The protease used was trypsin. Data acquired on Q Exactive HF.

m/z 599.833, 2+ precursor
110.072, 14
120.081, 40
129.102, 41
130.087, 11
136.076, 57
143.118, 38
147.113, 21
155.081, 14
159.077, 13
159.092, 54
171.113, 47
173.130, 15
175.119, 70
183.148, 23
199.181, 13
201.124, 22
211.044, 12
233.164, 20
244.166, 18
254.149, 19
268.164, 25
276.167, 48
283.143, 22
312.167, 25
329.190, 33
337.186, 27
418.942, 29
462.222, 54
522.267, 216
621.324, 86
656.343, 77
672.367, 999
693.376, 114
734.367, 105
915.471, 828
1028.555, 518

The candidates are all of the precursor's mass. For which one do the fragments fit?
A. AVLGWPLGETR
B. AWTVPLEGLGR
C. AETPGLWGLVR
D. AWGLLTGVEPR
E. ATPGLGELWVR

AVLGWPLGETR, option A. Totals of matched b and y ions: 6 for A, 1 for B, 1 for C, 1 for D and 1 for E.

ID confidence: very strong, 99%
Identified fragments: 143.118 (a2); 159.092 (immonium W); 171.113 (b2); 175.119 (y1); 268.164 (int(PLG)); 276.167 (y2); 672.367 (y6); 915.471 (y8); 1028.555 (y9)